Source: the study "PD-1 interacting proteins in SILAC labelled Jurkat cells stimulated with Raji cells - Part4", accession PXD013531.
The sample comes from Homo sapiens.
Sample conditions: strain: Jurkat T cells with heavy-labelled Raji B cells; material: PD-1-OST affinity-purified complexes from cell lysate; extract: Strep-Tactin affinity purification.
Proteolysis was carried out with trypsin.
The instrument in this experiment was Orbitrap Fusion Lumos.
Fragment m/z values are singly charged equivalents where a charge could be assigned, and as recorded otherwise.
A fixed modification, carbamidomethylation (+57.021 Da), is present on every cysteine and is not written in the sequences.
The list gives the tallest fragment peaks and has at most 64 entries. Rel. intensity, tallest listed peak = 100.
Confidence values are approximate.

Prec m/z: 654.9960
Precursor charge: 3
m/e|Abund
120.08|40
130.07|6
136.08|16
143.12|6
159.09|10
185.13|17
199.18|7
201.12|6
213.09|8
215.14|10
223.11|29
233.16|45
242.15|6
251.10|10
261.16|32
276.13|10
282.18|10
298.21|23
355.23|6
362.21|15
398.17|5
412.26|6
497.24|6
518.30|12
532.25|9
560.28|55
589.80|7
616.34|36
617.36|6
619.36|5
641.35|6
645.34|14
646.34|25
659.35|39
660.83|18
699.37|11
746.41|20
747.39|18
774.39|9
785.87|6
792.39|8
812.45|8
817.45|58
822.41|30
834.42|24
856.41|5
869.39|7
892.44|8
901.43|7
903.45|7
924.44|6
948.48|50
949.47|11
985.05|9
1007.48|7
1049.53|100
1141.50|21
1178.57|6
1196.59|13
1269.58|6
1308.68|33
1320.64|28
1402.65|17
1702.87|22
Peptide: FQQQLEQLNAM[Oxidation]GFLNR[Label:13C(6)15N(4)]
Certainty: very likely, 95%
Close rivals: nothing close
Modified residues: oxidation on M11 and a heavy SILAC label on R16
Formula: C79[13C]6H133N21[15N]4O26S
Calculated mass: 1961.9657 Da
Mass error: +0.2 ppm
Matched intensity: 15%
Cleavages seen: 8 of 15
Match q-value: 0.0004
Protein: Ubiquilin-2 (UBQLN2, Q9UHD9)
Protein positions: 582-597
Taxon: Homo sapiens
Identified fragments:
185.13 → y1 +R[Label:13C(6)15N(4)]
412.26 → y3 +LN
616.34 → y5 +GF
834.42 → y7 +AM[Oxidation]
276.13 → b2 +FQ
532.25 → b4 +QQ
645.34 → b5 +L
774.39 → b6 +E
120.08 → imm. F